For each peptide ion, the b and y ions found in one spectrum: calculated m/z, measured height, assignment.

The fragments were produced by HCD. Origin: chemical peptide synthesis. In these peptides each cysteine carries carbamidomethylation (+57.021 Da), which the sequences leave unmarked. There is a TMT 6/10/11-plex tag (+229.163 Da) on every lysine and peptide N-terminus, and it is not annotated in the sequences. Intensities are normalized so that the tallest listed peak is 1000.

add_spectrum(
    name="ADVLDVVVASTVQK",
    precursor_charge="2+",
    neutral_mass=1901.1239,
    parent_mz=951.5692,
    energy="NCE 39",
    mz_values=[301.207, 376.276, 416.234, 504.334, 515.303, 603.403, 628.387, 704.450, 743.414, 791.482, 842.482, 862.520, 941.551, 961.588, 1040.619, 1060.656, 1111.656, 1159.725, 1198.688, 1274.752, 1387.836, 1486.904, 1601.931],
    intensity_values=[180, 400, 1000, 340, 370, 140, 190, 90, 850, 150, 360, 210, 280, 150, 140, 100, 80, 90, 20, 50, 40, 20, 10],
    annotation=["b1", "y1", "b2", "y2", "b3", "y3", "b4", "y4", "b5", "y5", "b6", "y6", "b7", "y7", "b8", "y8", "b9", "y9", "b10", "y10", "y11", "y12", "y13"]
)

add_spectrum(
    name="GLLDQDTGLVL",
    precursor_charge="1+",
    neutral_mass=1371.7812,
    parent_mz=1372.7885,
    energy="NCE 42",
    mz_values=[231.170, 287.192, 400.276, 401.276, 513.360, 628.387, 756.445, 871.472, 972.520, 973.520, 1029.541],
    intensity_values=[100, 1000, 760, 290, 230, 610, 40, 170, 40, 50, 60],
    annotation=["y2", "b1", "b2", "y4", "b3", "b4", "b5", "b6", "b7", "y9", "b8"]
)

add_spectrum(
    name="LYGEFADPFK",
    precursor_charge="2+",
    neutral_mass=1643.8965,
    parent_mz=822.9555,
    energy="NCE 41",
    mz_values=[343.254, 376.276, 506.318, 523.344, 563.339, 620.397, 692.382, 735.424, 806.461, 839.450, 910.487, 953.529, 1025.514, 1139.593, 1302.657],
    intensity_values=[360, 350, 120, 100, 100, 1000, 250, 50, 30, 120, 70, 40, 340, 20, 20],
    annotation=["b1", "y1", "b2", "y2", "b3", "y3", "b4", "y4", "y5", "b5", "b6", "y6", "b7", "y8", "y9"]
)

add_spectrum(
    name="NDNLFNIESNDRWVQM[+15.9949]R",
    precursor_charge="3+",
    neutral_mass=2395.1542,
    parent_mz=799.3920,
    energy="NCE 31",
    mz_values=[175.119, 446.235, 459.240, 604.285, 686.367, 831.408, 833.435, 947.478, 969.468, 973.982, 1038.011, 1120.532, 1189.605, 1505.707],
    intensity_values=[500, 500, 1000, 500, 1000, 500, 500, 1000, 500, 500, 1000, 1000, 500, 500],
    annotation=["y1", "y6(2+)", "b2", "y9(2+)", "b4", "b12(2+)", "b5", "b6", "y15(2+)", "b14(2+)", "b15(2+)", "y8", "b8", "b11"]
)